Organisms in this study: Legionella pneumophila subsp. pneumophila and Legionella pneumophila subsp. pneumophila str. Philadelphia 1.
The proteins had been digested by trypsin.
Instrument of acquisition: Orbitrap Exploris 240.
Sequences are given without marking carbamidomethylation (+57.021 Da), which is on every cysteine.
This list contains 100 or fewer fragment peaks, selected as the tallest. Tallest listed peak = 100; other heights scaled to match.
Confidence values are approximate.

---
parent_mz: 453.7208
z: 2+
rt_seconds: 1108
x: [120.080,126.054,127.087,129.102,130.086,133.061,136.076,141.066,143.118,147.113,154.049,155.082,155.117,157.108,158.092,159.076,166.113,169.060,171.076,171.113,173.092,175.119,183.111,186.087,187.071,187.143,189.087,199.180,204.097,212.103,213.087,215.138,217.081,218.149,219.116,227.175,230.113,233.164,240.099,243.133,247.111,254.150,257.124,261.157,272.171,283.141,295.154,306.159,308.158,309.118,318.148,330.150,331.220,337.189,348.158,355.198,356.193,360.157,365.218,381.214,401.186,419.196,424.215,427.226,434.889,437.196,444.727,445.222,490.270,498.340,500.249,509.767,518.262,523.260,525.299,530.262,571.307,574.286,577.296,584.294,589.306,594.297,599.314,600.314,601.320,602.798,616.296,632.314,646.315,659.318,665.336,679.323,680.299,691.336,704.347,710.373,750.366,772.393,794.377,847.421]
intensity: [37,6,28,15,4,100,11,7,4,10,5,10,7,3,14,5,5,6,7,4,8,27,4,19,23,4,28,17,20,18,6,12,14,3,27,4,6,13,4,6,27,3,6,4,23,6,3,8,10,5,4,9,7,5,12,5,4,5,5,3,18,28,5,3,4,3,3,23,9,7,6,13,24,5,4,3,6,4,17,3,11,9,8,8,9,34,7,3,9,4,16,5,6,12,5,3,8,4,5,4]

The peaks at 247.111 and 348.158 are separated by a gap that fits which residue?
The spacing of 101.047 matches threonine (T), whose residue mass is 101.048.

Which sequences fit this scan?
M(ox)VTAVANAN
Posterior probability: 99%

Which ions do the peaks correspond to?
133.061 (y(1)); 183.111 (b(2)-CH4SO); 186.087 (y(2)-H2O); 187.071 (y(2)-NH3); 204.097 (y(2)); 219.116 (a(2)); 247.111 (b(2)); 257.124 (int ANA); 330.150 (b(3)-H2O); 348.158 (b(3)); 355.198 (b(4)-CH4SO); 356.193 (int AVAN); 401.186 (b(4)-H2O); 419.196 (b(4)); 490.270 (a(5)); 500.249 (b(5)-H2O); 518.262 (b(5)); 525.299 (b(6)-CH4SO); 589.306 (b(6))

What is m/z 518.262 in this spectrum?
The ion b(5) accounts for m/z 518.262: the first 5 residues (MVTAV), charge 1+.

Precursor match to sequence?
Using the theoretical m/z of 453.7211, one obtains an error of -0.7 ppm.

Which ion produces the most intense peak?
The identity of the m/z 133.061 peak is y(1): the last residue (N), charge 1+.